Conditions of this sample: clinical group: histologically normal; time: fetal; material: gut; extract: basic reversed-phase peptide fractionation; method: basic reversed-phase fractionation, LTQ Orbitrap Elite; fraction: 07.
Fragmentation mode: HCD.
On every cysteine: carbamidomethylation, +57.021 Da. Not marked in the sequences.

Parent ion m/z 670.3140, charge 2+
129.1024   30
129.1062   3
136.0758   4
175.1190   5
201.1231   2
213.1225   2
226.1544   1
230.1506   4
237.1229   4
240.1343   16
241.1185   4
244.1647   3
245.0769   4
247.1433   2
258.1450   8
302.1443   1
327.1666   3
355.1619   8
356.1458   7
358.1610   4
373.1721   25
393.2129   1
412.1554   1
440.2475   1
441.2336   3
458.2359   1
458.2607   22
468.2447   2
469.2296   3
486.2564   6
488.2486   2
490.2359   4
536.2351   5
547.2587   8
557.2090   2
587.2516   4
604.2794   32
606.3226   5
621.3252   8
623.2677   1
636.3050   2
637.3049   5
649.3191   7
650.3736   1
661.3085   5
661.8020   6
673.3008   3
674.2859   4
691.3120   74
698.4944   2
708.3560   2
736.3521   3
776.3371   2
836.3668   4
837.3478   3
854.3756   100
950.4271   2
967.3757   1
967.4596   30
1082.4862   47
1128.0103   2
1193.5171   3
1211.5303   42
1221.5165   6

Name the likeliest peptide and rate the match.
KEDIYSGGGGGGSR
ID confidence: confident, 99%
Other possibilities: nothing close

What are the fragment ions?
y(1) = 175.1190, y(6) = 490.2359, y(7) = 547.2587, y(8) = 604.2794, y(9) = 691.3120, y(10) = 854.3756, y(11) = 967.4596, y(12) = 1082.4862, y(13) = 1211.5303, b(2) = 258.1450, b(3) = 373.1721, b(4) = 486.2564, b(5) = 649.3191, b(6) = 736.3521, y(3)-NH3 = 302.1443, y(8)-NH3 = 587.2516, y(9)-H2O = 673.3008, y(9)-NH3 = 674.2859, y(10)-H2O = 836.3668, y(10)-NH3 = 837.3478, y(11)-NH3 = 950.4271, y(13)-H2O = 1193.5171, b(2)-H2O = 240.1343, b(2)-NH3 = 241.1185, b(3)-H2O = 355.1619, b(3)-NH3 = 356.1458, b(4)-H2O = 468.2447, b(4)-NH3 = 469.2296, a(2) = 230.1506, a(4) = 458.2607, a(5) = 621.3252, a(6) = 708.3560, precursor-H2O++ = 661.3085, precursor-NH3++ = 661.8020, internal-ED = 245.0769, internal-EDI = 358.1610, Imm-Y = 136.0758

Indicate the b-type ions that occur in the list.
b2, b3, b4, b5 and b6.

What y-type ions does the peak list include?
y1, y6, y7, y8, y9, y10, y11, y12 and y13.

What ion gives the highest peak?
The signal at m/z 854.3756 is annotated y(10): the last 10 residues (YSGGGGGGSR), charge 1+.

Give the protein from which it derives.
Heterogeneous nuclear ribonucleoprotein A0 (HNRNPA0, Q13151), residues 176 to 189.